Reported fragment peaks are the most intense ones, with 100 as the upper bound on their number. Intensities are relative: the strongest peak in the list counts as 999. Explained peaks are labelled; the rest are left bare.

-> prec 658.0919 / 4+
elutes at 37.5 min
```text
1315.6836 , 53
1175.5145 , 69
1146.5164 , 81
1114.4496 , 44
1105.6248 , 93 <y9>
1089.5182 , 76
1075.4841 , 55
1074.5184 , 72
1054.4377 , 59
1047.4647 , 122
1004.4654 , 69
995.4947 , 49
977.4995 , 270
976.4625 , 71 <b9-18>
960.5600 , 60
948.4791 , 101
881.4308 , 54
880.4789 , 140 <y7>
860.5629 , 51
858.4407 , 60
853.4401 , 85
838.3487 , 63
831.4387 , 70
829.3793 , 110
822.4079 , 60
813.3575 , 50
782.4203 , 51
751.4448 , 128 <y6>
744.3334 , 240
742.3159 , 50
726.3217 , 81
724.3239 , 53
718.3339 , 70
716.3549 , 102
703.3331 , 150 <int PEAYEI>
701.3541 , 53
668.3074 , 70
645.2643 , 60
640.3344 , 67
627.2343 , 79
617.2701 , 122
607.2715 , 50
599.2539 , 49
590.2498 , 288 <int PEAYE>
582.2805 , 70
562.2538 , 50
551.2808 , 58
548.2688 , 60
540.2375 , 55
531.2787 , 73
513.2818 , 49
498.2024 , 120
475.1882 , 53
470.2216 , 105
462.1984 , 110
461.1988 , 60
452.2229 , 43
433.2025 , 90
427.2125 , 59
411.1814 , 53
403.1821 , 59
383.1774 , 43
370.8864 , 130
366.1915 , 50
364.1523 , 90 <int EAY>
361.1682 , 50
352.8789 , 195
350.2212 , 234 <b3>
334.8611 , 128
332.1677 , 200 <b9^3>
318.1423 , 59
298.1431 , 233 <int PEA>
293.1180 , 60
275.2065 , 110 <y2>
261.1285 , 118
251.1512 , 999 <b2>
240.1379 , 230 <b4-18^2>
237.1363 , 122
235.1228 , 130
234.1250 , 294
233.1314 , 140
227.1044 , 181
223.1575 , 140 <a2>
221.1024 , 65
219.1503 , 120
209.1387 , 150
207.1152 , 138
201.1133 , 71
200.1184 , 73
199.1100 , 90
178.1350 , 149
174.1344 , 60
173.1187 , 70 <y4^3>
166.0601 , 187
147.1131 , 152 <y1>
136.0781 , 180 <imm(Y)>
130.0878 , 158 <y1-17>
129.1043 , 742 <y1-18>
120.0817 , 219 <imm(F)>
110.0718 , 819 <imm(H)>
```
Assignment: LHVFSGSEHPYAAQKPEAYEIKK
Estimated confidence: fairly high
Runners-up: n/a
Mods: none
Mass error: +1.8 ppm
Matched intensity: 44%
Taxon: Corynebacterium glutamicum
Neutral mass: 2628.338 Da
Residues the ladder does not order: L1-H2, F4-H9, P10-Q14, K15-P16, A18-Y19, E20-I21

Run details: organism=Corynebacterium glutamicum ATCC 13032. Conditions of this sample: strain: ATCC 13032; genotype: wild type; material: cells; medium: glucose minimal medium; time: late exponential phase; treatment: regular iron; dose: 36 µM iron. Proteolysis: trypsin. The peptides were measured on TripleTOF 6600.